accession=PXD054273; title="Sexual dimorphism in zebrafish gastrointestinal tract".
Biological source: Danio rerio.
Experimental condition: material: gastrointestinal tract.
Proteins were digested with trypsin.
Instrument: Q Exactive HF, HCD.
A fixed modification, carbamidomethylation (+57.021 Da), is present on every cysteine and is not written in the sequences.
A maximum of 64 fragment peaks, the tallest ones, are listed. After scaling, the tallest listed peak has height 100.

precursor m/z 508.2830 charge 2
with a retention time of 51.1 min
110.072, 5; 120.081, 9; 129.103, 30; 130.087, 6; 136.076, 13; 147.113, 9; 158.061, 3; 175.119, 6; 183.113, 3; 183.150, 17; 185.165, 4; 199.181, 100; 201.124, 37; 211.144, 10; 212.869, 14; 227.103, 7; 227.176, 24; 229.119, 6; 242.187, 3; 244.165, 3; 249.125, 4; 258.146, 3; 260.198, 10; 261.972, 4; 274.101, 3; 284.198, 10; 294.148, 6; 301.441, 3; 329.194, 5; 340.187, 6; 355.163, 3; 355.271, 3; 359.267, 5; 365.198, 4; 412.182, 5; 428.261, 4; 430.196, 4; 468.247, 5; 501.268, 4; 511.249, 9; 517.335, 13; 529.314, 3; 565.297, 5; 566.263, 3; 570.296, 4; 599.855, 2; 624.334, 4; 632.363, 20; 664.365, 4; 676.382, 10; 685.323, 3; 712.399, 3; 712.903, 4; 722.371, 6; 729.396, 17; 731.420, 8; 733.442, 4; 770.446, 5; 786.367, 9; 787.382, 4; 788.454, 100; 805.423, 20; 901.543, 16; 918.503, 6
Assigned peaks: 120.081 imm. F | 175.119 y1 | 183.150 a2 | 211.144 b2 | 329.194 y3 | 340.187 b3 | 428.261 y4 | 529.314 y5 | 570.296 b5-H2O | 676.382 y6 | 805.423 y7 | 918.503 y8
Putative peptide: PLEFTVPGR [0.90]
Mods: none; Calculated monoisotopic mass: 1014.5498 Da; Bonds covered: 7 of 8; Cleavage: one end was not made by the enzyme